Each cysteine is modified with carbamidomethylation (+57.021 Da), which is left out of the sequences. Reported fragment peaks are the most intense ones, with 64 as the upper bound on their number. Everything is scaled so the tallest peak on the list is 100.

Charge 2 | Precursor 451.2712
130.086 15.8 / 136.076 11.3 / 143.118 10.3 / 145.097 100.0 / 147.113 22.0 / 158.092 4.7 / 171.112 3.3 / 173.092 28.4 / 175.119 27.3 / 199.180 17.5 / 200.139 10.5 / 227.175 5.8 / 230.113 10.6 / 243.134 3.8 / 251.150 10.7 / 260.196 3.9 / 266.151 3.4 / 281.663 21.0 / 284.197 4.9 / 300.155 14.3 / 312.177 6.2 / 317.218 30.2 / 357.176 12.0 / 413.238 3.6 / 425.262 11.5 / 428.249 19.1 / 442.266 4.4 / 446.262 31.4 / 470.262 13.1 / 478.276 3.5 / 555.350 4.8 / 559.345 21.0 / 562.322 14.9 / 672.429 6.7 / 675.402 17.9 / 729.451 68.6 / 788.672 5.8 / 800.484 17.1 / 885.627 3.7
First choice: TAGLIEGIK (confidence 99%)
Elemental formula: C40H72N10O13 | Mass error: -0.2 ppm | Share of listed intensity explained: 71% | Cleavages seen: 8 of 8 | Organism: Cajanus cajan | Neutral mass: 900.528 Da
Annotation:
m/z 147.113: y1
m/z 260.196: y2
m/z 317.218: y3
m/z 446.262: y4
m/z 559.345: y5
m/z 672.429: y6
m/z 729.451: y7
m/z 800.484: y8
m/z 173.092: b2
m/z 230.113: b3
m/z 130.086: y1-NH3
m/z 428.249: y4-H2O
m/z 145.097: a2
m/z 442.266: precursor-H2O 2+
m/z 143.118: int(GL-CO)
m/z 171.112: int(GL)
m/z 199.180: int(LI-CO)
m/z 227.175: int(LI)
m/z 243.134: int(IE)
m/z 284.197: int(GLI)
m/z 300.155: int(IEG)
m/z 413.238: int(GLIE)

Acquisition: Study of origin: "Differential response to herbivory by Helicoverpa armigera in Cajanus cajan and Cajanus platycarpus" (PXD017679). Derived from Cajanus cajan. Conditions of this sample: material: leaf. The proteins were cleaved with trypsin. Data acquired on Q Exactive HF.